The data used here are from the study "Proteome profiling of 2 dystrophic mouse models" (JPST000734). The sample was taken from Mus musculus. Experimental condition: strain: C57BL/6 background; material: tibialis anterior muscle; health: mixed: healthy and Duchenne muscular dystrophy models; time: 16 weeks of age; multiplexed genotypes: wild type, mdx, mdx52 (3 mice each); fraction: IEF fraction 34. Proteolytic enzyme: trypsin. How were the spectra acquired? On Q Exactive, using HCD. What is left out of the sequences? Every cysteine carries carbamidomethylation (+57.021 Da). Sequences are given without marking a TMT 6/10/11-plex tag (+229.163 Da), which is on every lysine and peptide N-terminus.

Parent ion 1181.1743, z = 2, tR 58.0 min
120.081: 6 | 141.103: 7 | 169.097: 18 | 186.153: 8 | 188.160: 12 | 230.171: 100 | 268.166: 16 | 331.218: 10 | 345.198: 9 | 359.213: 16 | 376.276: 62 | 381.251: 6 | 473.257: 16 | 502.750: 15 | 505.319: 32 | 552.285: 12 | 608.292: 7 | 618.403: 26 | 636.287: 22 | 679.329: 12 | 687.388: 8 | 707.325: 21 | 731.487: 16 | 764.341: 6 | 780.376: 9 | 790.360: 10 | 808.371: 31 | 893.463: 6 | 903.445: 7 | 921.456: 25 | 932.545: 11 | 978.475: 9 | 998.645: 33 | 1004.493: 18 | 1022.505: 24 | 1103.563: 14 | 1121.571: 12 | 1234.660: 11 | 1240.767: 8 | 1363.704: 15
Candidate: ENM[Dioxidation]ATLTVLEPAVIIEK
Certainty: 0.90
Alternatives: none
Theoretical neutral mass: 2360.3278 Da; Intensity explained: 86%; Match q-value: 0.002; Protein match: Titin (Ttn, A2ASS6); Precursor neutral mass: 2360.334 Da; Order not fixed by the main ion series: P11-V13
What each peak is: 376.28 y1 +K; 505.32 y2 +E; 618.40 y3 +I; 731.49 y4 +I; 998.65 y7 +PAV; 1240.77 y9 +LE; 359.21 b1 +E; 473.26 b2 +N; 636.29 b3 +M[Dioxidation]; 707.33 b4 +A; 808.37 b5 +T; 921.46 b6 +L; 1022.51 b7 +T; 1121.57 b8 +V; 1234.66 b9 +L; 1363.70 b10 +E; 790.36 b5-H2O; 903.45 b6-H2O; 1004.49 b7-H2O; 1103.56 b8-H2O; 331.22 a1; 608.29 a3; 679.33 a4; 780.38 a5; 893.46 a6; 141.10 int. PA-CO; 169.10 int. PA; 268.17 int. PAV; 381.25 int. PAVI; 230.17 cleaved tag